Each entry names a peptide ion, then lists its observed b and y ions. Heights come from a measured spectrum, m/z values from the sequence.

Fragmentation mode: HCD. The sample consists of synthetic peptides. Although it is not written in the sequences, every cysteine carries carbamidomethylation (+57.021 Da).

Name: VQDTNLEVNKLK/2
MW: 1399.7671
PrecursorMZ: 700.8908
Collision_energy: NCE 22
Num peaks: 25
147.113 19 y1+
228.134 70 b2+
260.197 17 y2+
343.161 30 b3+
388.292 9 y3+
444.209 12 b4+
502.335 19 y4+
529.814 15 y9++
558.252 9 b5+
571.296 3 b10++
587.327 30 y10++
601.403 20 y5+
627.838 7 b11++
651.357 57 y11++
671.336 11 b6+
730.446 29 y6+
800.378 8 b7+
843.530 13 y7+
899.447 3 b8+
957.573 24 y8+
1013.490 8 b9+
1058.620 29 y9+
1141.585 4 b10+
1173.647 100 y10+
1254.669 15 b11+

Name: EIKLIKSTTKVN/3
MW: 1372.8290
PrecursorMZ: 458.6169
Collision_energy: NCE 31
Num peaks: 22
133.061 100 y1+
232.129 17 y2+
243.134 9 b2+
281.663 2 y5++
325.179 9 y6++
360.224 20 y3+
371.229 8 b3+
389.227 27 y7++
406.766 3 b7++
445.769 12 y8++
461.272 46 y4+
484.313 22 b4+
502.311 28 y9++
507.813 4 b9++
562.320 38 y5+
566.358 57 y10++
571.861 7 b10++
597.397 13 b5+
622.900 4 y11++
649.352 75 y6+
777.446 13 y7+
890.531 3 y8+

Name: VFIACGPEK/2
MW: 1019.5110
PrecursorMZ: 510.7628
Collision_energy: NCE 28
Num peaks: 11
147.113 44 y1+
247.144 63 b2+
360.228 8 b3+
387.694 12 y7++
430.230 7 y4+
461.229 6 y8++
590.260 18 y5+
591.296 6 b5+
661.297 57 y6+
774.381 100 y7+
921.450 24 y8+

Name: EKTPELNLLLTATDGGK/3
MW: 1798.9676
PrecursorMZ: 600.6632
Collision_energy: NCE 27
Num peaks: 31
147.113 5 y1+
204.134 1 y2+
258.145 4 b2+
261.156 9 y3+
325.161 4 y7++
359.193 5 b3+
376.183 5 y4+
381.703 9 y8++
406.711 4 b7++
438.245 1 y9++
463.253 18 b8++
477.230 18 y5+
519.795 10 b9++
548.267 32 y6+
576.337 4 b10++
585.288 2 b5+
626.861 1 b11++
649.315 92 y7+
698.372 5 b6+
712.903 3 b13++
721.398 2 y14++
762.399 100 y8+
771.922 3 y15++
812.415 22 b7+
827.438 1 b16++
875.483 27 y9+
925.499 27 b8+
988.567 4 y10+
1038.583 17 b9+
1102.610 1 y11+
1151.667 1 b10+

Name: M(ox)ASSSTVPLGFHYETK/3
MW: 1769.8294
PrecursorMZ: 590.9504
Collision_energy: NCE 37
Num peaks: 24
147.113 15 y1+
219.080 97 b2+
248.160 44 y2+
306.112 17 b3+
339.166 11 y5++
377.203 8 y3+
393.144 11 b4+
412.701 2 y6++
441.211 8 y7++
480.176 2 b5+
497.753 10 y8++
540.266 38 y4+
546.280 52 y9++
581.224 4 b6+
595.814 4 y10++
616.292 20 b12++
677.325 41 y5+
680.292 2 b7+
824.394 13 y6+
881.415 70 y7+
947.450 2 b10+
994.499 28 y8+
1091.552 100 y9+
1190.620 4 y10+

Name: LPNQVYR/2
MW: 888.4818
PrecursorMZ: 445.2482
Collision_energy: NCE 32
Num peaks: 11
175.119 10 y1+
211.144 5 b2+
325.187 1 b3+
338.182 13 y2+
388.706 100 y6++
437.251 12 y3+
453.246 1 b4+
552.314 1 b5+
565.309 18 y4+
679.352 41 y5+
776.405 23 y6+

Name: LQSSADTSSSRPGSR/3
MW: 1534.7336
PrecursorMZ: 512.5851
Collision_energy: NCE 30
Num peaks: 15
175.119 1 y1+
242.150 12 b2+
329.182 1 b3+
330.183 1 y6++
373.699 1 y7++
416.225 2 y4+
417.215 2 y8++
467.739 10 y9++
525.252 6 y10++
560.765 6 b11++
560.771 6 y11++
604.287 13 y12++
647.803 100 y13++
703.326 16 b7+
711.832 9 y14++

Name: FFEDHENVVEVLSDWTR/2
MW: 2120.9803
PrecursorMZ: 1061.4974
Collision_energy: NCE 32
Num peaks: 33
175.119 22 y1+
276.167 10 y2+
295.144 19 b2+
424.187 4 b3+
462.246 88 y3+
539.214 8 b4+
577.273 15 y4+
623.772 2 b10++
664.305 41 y5+
676.273 43 b5+
777.389 49 y6+
792.394 29 y13++
805.315 54 b6+
849.908 9 y14++
876.457 45 y7+
914.429 11 y15++
919.358 34 b7+
987.963 8 y16++
1005.500 69 y8+
1018.427 41 b8+
1104.568 100 y9+
1117.495 17 b9+
1203.637 35 y10+
1246.537 17 b10+
1317.680 73 y11+
1345.606 12 b11+
1446.722 51 y12+
1458.690 7 b12+
1545.722 1 b13+
1583.781 10 y13+
1660.749 4 b14+
1698.808 3 y14+
1827.851 3 y15+

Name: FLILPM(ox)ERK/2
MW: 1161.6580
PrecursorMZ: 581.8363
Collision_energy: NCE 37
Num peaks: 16
147.113 3 y1+
261.160 100 b2+
290.150 1 y4++
303.214 6 y2+
338.676 23 y5++
374.244 16 b3+
395.218 5 y6++
432.257 3 y3+
451.760 1 y7++
487.328 1 b4+
508.302 1 y8++
579.292 3 y4+
676.345 60 y5+
789.429 23 y6+
902.513 21 y7+
1015.597 1 y8+

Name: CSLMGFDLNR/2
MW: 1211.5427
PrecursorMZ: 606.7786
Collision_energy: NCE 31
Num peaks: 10
175.119 20 y1+
248.070 32 b2+
361.154 46 b3+
402.246 16 y3+
517.273 10 y4+
664.341 16 y5+
721.363 100 y6+
852.403 82 y7+
965.487 41 y8+
1052.519 12 y9+

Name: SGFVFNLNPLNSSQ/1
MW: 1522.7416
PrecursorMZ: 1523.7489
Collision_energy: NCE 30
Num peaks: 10
234.108 7 y2+
292.129 17 b3+
391.198 13 b4+
435.183 13 y4+
538.266 7 b5+
645.320 100 y6+
652.309 7 b6+
759.363 10 y7+
765.393 22 b7+
879.436 7 b8+

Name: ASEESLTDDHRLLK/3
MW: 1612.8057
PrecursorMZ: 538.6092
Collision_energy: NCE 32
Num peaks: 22
147.113 20 y1+
159.076 52 b2+
187.144 6 y3++
260.197 8 y2+
288.119 6 b3+
333.724 17 y5++
373.281 4 y3+
391.238 11 y6++
417.162 3 b4+
448.751 10 y7++
499.275 49 y8++
529.382 7 y4+
555.817 32 y9++
599.333 91 y10++
663.854 100 y11++
666.441 32 y5+
728.376 88 y12++
771.892 61 y13++
781.468 12 y6+
896.495 11 y7+
997.543 20 y8+
1110.627 4 y9+

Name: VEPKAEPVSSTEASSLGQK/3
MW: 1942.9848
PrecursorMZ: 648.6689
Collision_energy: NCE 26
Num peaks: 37
147.113 6 y1+
229.118 74 b2+
275.171 1 y2+
332.193 18 y3+
345.693 1 y7++
376.203 23 b7++
410.214 2 y8++
425.737 17 b8++
445.277 9 y4+
460.738 18 y9++
469.253 17 b9++
504.254 12 y10++
512.769 4 b10++
525.303 2 b5+
532.309 18 y5+
547.770 5 y11++
563.293 2 b11++
619.341 63 y6+
627.814 16 b12++
645.830 6 y13++
654.346 19 b6+
663.333 10 b13++
690.378 100 y7+
706.849 5 b14++
751.398 10 b7+
819.421 65 y8+
835.418 1 b17++
850.467 38 b8+
858.444 61 y17++
920.468 28 y9+
922.965 1 y18++
937.499 18 b9+
1007.500 20 y10+
1024.531 9 b10+
1094.532 28 y11+
1125.579 2 b11+
1290.654 2 y13+